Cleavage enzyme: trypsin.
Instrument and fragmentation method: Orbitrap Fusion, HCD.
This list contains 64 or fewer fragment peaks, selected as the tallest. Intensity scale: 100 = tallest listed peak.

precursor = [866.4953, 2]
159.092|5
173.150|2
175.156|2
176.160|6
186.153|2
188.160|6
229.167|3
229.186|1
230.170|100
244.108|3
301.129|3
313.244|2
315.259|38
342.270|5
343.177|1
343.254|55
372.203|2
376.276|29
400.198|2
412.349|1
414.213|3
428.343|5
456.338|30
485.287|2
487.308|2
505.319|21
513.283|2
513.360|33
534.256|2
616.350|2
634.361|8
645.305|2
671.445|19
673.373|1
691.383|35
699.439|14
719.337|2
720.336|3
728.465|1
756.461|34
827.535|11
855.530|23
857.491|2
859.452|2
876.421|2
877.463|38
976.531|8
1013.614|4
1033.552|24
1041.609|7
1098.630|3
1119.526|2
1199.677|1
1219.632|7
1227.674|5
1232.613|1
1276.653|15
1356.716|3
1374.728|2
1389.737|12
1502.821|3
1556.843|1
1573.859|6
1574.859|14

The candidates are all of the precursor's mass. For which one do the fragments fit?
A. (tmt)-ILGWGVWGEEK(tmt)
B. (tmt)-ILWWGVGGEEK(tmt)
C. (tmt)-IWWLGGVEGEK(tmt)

It's A: (tmt)-ILGWGVWGEEK(tmt).

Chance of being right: 0.99
Fragment annotation: y1+ +K(tmt) at 376.276, y2+ +E at 505.319, y3+ +E at 634.361, y4+ +G at 691.383, y5+ +W at 877.463, y6+ +V at 976.531, y7+ +G at 1033.552, y8+ +W at 1219.632, y9+ +G at 1276.653, y10+ +L at 1389.737, b1+ +(tmt)-I at 343.254, b2+ +L at 456.338, b3+ +G at 513.360, b4+ +W at 699.439, b5+ +G at 756.461, b6+ +V at 855.530, b7+ +W at 1041.609, b8+ +G at 1098.630, b9+ +E at 1227.674, b10+ +E at 1356.716, y2-H2O+ at 487.308, y3-H2O+ at 616.350, y4-H2O+ at 673.373, y5-H2O+ at 859.452, a1+ at 315.259, a2+ at 428.343, a4+ at 671.445, a5+ at 728.465, a6+ at 827.535, a7+ at 1013.614, a9+ at 1199.677, precursor-H2O++ at 857.491, internal GW at 244.108, internal GWG at 301.129, internal WGV at 343.177, internal GWGV at 400.198, internal LGWG at 414.213, W immonium at 159.092, tag ion at 230.170